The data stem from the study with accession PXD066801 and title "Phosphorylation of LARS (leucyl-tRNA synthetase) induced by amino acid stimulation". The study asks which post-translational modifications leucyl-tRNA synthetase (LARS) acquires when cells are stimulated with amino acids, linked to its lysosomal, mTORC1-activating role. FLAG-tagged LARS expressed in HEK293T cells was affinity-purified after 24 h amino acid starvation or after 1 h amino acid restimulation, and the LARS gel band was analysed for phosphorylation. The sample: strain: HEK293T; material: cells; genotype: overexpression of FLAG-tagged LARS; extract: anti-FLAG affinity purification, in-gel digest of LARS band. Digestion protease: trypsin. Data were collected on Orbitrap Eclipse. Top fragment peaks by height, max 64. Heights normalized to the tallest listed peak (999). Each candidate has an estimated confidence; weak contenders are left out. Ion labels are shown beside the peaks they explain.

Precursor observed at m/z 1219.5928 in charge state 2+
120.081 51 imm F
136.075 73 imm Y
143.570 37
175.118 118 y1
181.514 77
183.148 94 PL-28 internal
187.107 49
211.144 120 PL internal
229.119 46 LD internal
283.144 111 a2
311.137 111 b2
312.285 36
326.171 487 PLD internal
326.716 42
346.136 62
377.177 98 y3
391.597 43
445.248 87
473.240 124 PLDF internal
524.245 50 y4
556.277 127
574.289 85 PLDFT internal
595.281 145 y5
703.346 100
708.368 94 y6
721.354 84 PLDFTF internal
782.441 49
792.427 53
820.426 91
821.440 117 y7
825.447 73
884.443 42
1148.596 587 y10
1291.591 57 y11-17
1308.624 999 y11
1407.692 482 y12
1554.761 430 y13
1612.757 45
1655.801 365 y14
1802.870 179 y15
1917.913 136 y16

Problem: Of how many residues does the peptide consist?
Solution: Residue count: 20.

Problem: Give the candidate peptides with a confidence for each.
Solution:
#1 FYPLDFTFVC[Carbamidomethyl]PTEIIAFSDR	0.99

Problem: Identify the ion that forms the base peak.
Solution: You are looking at y11 at m/z 1308.624, which corresponds to the last 11 residues (CPTEIIAFSDR), charge 1+.